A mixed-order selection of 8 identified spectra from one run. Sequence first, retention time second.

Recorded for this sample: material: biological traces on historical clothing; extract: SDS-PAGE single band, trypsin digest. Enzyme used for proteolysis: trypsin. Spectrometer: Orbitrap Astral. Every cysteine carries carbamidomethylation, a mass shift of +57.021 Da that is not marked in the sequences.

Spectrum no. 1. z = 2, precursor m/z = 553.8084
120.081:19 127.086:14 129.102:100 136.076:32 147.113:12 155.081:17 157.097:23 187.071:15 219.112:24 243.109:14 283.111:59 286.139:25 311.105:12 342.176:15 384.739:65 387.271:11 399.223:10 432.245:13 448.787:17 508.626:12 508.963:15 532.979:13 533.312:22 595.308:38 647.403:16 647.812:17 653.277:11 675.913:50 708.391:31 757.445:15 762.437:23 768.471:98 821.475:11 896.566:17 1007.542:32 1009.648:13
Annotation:
129.102 → a2
136.076 → Y immonium
147.113 → y1
157.097 → b2
286.139 → b3
399.223 → b4
432.245 → y4
595.308 → y5
708.391 → y6
821.475 → y7
1007.542 → y9
Ranked matches: {"VGELIYGEVK": "99%"}
Further peaks fit a co-eluting peptide: M[+15.9949]YGGQVIKPGNIIVR/3 at m/z 554.31, with b2 311.105, y3 387.271, y7 768.471, y8 896.566, y9 1009.648
RT (min): 22.5

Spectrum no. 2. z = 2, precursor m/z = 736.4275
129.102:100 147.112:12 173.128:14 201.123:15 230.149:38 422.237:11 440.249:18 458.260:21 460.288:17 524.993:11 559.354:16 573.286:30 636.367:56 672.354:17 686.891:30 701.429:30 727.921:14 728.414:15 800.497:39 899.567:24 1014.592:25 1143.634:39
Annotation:
129.102 → y1-H2O
147.112 → y1
173.128 → a2
201.123 → b2
230.149 → int TK
440.249 → b4-H2O
458.260 → b4
460.288 → y4
559.354 → y5
573.286 → b5
636.367 → y12^2
672.354 → b6
686.891 → y13^2
701.429 → y7
800.497 → y8
899.567 → y9
1014.592 → y10
1143.634 → y11
Ranked matches: {"VTKEDVVAAVANKK": "99%"}
RT (min): 16.2

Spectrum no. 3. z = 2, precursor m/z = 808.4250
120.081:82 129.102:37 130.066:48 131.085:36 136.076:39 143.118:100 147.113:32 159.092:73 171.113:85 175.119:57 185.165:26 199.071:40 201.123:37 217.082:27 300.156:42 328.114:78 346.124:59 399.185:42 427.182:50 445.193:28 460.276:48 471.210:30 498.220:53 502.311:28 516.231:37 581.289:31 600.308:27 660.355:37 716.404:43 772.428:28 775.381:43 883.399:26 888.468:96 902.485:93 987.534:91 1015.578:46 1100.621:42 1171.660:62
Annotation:
129.102 → y1-H2O
143.118 → int VA-CO
147.113 → y1
171.113 → int VA
199.071 → b2-H2O
217.082 → b2
300.156 → int EVA
328.114 → b3-H2O
346.124 → b3
427.182 → b4-H2O
445.193 → b4
460.276 → y4
498.220 → b5-H2O
516.231 → b5
660.355 → y6
775.381 → y7
888.468 → y8
987.534 → y9
1100.621 → y10
1171.660 → y11
Ranked matches: {"ESEVALVIDEAAELK": "99%"}
RT (min): 31.7

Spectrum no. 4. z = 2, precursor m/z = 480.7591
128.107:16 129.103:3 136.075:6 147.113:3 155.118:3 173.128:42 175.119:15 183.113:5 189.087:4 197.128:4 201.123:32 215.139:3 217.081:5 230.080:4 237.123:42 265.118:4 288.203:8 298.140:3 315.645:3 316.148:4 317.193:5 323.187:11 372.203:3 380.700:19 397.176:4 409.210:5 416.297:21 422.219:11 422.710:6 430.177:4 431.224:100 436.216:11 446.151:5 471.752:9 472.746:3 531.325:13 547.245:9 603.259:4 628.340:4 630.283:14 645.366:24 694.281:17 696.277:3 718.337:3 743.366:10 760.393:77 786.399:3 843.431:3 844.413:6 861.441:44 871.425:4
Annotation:
173.128 → a2
175.119 → y1
183.113 → b2-H2O
189.087 → int TD-CO
201.123 → b2
217.081 → int TD
288.203 → y2
298.140 → b3-H2O
316.148 → b3
323.187 → y5^2
380.700 → y6^2
416.297 → y3
422.219 → y7-H2O^2
422.710 → y7-NH3^2
431.224 → y7^2
446.151 → int TDND
471.752 → precursor-H2O^2
531.325 → y4
628.340 → y5-NH3
645.366 → y5
743.366 → y6-NH3
760.393 → y6
786.399 → b7
843.431 → y7-H2O
844.413 → y7-NH3
861.441 → y7
Ranked matches: {"VTDNDKLR": "99%"}
RT (min): 8.5

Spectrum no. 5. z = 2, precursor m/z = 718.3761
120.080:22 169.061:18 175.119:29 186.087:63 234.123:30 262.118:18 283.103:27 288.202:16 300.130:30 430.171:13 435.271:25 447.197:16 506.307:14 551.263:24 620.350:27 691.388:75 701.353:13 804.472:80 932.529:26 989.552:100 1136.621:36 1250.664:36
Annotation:
120.080 → F immonium
169.061 → b2-NH3
175.119 → y1
186.087 → b2
234.123 → int NF-CO
262.118 → int NF
283.103 → b3-NH3
288.202 → y2
300.130 → b3
430.171 → b4-NH3
435.271 → y3
447.197 → b4
506.307 → y4
620.350 → y5
691.388 → y6
804.472 → y7
932.529 → y8
989.552 → y9
1136.621 → y10
1250.664 → y11
Ranked matches: {"GQNFGQIANAFIR": "99%"}
RT (min): 29.4

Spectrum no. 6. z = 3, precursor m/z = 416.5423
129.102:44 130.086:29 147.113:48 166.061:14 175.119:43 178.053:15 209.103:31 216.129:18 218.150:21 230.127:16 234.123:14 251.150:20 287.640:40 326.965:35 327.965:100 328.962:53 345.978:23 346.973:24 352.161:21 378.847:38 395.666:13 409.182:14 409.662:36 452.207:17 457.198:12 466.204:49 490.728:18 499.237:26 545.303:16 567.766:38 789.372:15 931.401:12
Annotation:
129.102 → y1-H2O
130.086 → y1-NH3
147.113 → y1
209.103 → int HA
218.150 → y2
230.127 → b4^2
251.150 → b2
287.640 → b5^2
352.161 → b6^2
378.847 → y10^3
409.182 → b7^2
457.198 → b8-H2O^2
466.204 → b8^2
490.728 → y9-NH3^2
499.237 → y9^2
545.303 → y5
567.766 → y10^2
789.372 → y7
931.401 → b8
Ranked matches: {"LHAHDENNVAK": "99%"}
RT (min): 7.2

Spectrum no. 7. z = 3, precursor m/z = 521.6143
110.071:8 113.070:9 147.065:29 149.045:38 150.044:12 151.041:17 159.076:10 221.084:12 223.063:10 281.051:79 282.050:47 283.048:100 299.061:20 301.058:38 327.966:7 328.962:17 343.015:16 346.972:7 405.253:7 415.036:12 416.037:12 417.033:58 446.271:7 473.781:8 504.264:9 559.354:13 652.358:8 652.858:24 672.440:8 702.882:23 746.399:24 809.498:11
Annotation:
110.071 → H immonium
159.076 → b2
405.253 → y7^2
446.271 → y4
473.781 → y8^2
559.354 → y5
652.358 → y11^2
672.440 → y6
702.882 → y12^2
746.399 → y13^2
809.498 → y7
Ranked matches: {"ASTDEIHHIIASLR": "99%"}
RT (min): 26.5

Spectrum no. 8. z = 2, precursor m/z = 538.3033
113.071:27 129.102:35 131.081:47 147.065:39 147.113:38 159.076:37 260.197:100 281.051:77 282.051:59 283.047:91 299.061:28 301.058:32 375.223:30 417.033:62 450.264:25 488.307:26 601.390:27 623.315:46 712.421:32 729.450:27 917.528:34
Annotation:
129.102 → y1-H2O
131.081 → a2
147.113 → y1
159.076 → b2
260.197 → y2
375.223 → y3
450.264 → y8-H2O^2
488.307 → y4
601.390 → y5
712.421 → y6-NH3
729.450 → y6
917.528 → y8
Ranked matches: {"GTSTQIIDLK": "99%"}
RT (min): 21.7